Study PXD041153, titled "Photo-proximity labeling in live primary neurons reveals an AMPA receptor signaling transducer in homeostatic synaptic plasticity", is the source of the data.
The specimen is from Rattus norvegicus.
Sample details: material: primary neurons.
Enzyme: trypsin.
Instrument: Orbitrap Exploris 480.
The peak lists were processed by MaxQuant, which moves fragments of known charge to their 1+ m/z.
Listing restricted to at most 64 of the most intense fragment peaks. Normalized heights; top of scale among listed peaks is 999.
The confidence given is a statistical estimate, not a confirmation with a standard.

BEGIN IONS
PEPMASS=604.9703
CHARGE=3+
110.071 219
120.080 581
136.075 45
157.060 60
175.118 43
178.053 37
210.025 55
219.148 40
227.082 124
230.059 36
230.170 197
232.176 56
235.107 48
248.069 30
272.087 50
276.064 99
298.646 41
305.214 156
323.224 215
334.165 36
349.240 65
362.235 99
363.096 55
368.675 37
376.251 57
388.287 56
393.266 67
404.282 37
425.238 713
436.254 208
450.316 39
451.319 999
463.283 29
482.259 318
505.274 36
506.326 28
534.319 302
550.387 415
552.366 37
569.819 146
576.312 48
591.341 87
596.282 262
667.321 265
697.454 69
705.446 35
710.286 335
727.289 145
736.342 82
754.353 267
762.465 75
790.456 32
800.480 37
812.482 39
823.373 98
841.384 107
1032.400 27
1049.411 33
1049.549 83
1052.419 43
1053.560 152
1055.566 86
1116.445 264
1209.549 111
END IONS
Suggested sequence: [TMTpro]-MC[Carbamidomethyl]ASSC[Carbamidomethyl]DFVK[TMTpro]
ID confidence: high, 99%
Chemical formula: C64[13C]14H127N15[15N]4O23S3 | Monoisotopic mass: 1811.8865 Da | Intensity explained: 46% | Backbone bonds with an ion: 9 of 9 | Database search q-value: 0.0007 | Observed mass: 1811.889 Da
Assigned peaks: immonium F (120.08); internal SC[Carbamidomethyl]-H2O (230.06); internal SC[Carbamidomethyl] (248.07); internal C[Carbamidomethyl]D (276.06); intact tag (305.21); internal SC[Carbamidomethyl]D (363.10); b_1+ (436.25); y_1+ (451.32); y_2+ (550.39); b_2+ (596.28); b_3+ (667.32); y_3+ (697.45); b_4-H2O+ (736.34); b_4+ (754.35); y_4+ (812.48); b_5-H2O+ (823.37); b_5+ (841.38); b_7+ (1116.45)